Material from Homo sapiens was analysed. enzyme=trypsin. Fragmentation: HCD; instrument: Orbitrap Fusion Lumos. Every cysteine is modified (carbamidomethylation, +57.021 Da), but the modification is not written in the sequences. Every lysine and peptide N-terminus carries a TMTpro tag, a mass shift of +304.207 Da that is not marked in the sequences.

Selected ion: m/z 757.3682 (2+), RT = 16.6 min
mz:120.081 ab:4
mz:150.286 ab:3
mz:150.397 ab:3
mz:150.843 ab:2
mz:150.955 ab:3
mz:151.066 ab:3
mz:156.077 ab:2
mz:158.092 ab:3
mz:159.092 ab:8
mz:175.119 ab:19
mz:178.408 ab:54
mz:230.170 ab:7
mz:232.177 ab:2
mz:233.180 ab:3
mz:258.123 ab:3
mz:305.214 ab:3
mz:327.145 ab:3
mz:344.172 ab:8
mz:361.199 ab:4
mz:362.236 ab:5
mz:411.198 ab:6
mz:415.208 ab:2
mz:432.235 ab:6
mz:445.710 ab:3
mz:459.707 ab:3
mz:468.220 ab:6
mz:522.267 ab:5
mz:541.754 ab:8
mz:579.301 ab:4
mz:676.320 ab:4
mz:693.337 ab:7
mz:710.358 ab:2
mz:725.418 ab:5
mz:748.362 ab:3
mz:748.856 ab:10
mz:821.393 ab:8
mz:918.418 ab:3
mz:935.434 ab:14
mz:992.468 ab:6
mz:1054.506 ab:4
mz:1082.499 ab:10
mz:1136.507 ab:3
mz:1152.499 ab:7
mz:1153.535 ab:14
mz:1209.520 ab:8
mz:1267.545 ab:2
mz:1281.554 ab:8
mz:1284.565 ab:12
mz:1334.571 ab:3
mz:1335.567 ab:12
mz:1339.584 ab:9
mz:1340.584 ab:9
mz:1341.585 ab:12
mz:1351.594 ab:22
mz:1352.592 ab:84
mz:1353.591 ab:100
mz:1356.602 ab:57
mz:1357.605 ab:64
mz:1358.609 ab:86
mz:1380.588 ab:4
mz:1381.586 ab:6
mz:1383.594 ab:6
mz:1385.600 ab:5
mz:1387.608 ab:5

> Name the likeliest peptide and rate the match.
GCGNQNFAWR
Estimated probability: 0.99

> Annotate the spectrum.
- 120.081: F immonium
- 158.092: y1-NH3
- 159.092: W immonium
- 175.119: y1
- 305.214: whole tag
- 344.172: y2-NH3
- 361.199: y2
- 362.236: b1
- 415.208: y3-NH3
- 432.235: y3
- 522.267: b2
- 579.301: y4
- 676.320: y5-NH3
- 693.337: b4
- 748.362: precursor-H2O 2+
- 748.856: precursor-NH3 2+
- 821.393: b5
- 935.434: b6
- 992.468: y8
- 1054.506: a7
- 1082.499: b7
- 1136.507: b8-NH3
- 1152.499: y9
- 1153.535: b8

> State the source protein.
RNA-binding protein EWS (EWSR1, Q01844), residues 528 to 537.

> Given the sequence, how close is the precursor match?
Computed m/z 757.3681, giving +0.1 ppm error.